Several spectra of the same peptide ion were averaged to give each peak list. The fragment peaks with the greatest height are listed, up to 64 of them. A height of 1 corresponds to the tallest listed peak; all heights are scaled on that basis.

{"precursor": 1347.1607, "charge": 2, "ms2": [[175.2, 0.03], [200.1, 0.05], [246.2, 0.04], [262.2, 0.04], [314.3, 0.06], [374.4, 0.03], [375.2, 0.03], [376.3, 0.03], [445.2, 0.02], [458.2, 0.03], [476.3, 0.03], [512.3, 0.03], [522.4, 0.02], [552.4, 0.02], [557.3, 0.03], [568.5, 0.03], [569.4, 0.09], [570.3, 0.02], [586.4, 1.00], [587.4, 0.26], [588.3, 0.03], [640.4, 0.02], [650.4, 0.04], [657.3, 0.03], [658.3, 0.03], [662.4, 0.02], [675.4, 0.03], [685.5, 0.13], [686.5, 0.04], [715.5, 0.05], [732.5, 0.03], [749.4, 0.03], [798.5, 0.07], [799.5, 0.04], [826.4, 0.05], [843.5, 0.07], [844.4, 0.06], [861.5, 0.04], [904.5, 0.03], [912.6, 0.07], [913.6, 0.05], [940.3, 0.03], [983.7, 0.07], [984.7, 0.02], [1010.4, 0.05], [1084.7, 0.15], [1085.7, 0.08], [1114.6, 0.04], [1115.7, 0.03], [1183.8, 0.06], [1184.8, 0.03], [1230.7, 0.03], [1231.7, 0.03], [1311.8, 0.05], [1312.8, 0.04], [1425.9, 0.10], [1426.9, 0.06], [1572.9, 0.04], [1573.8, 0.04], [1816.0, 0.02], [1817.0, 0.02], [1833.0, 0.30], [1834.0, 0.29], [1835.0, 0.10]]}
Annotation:
mz,ion
175.2,y1+
262.2,y2+
376.3,y3+
586.4,y5+
685.5,y6+
798.5,y7+
912.6,y8+
983.7,y9+
1084.7,y10+
1183.8,y11+
1425.9,y13+
1572.9,y14+
1833.0,y16+
1010.4,y17++
200.1,b2+
314.3,b3+
445.2,b4+
675.4,b6+
861.5,b7+
568.5,y5-H2O+
569.4,y5-NH3+
1816.0,y16-NH3+
557.3,b5-NH3+
657.3,b6-H2O+
843.5,b7-H2O+
570.3,y5-NH3+ 13C
587.4,y5+ 13C
686.5,y6+ 13C
799.5,y7+ 13C
984.7,y9+ 13C
1085.7,y10+ 13C
1184.8,y11+ 13C
1426.9,y13+ 13C
1573.8,y14+ 13C
1817.0,y16-NH3+ 13C
1834.0,y16+ 13C
Rank 1: AQNMETWPYFNQVTANLVPLNSR (confidence 99%)
Modified residues: none | Elemental formula: C120H181N33O36S | Share of listed intensity explained: 78% | Order not fixed by the main ion series: A1-Q2, E5-T6, P8-Y9, N11-Q12, P19-L20

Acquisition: This sample is of Zea mays origin. MS2 fragmentation method: HCD. Fragments were measured at unit resolution, so match them within 0.5 m/z.